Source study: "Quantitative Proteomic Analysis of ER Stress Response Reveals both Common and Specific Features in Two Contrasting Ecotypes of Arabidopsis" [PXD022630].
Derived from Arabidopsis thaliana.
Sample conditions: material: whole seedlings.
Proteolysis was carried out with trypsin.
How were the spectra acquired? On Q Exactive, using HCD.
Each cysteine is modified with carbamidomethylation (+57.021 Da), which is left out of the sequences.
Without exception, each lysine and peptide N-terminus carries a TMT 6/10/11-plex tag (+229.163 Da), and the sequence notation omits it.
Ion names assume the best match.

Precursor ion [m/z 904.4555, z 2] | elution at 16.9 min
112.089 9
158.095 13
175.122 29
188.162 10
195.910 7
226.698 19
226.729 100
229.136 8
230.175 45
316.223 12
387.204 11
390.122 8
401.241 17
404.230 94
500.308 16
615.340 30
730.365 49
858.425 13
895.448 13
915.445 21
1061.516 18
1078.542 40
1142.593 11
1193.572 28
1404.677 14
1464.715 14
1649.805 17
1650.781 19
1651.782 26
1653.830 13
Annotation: y1 +R (175.12), y4 +TGA (404.23), y10 (1078.54), y11 +D (1193.57), y14 +GVD (1464.72), b2 +NG (401.24), b3 +V (500.31), b4 +D (615.34), b5 +D (730.37), b6 +Q (858.43), b7 +G (915.45), b9 +IN (1142.59), b11 +FD (1404.68), y1-17 (158.10), y2-17 (229.14), y4-17 (387.20), y10-17 (1061.52), a1 (316.22), p-18^2+ (895.45), immonium R-17 (112.09), tag ion (230.18)
ID: NGVDDQGINFDTGAR
ID confidence: 99%
Close rivals: n/a
Monoisotopic mass: 1806.8699 Da
Mass error: +14.7 ppm
Explained intensity: 70%
Cleavages seen: 10 of 14
Source protein: Probable fructokinase-1 (At2g31390, Q9SID0)
Organism: Arabidopsis thaliana
Precursor neutral mass: 1806.896 Da
Stretches of unproven order: I8-N9, F10-D11, T12-A14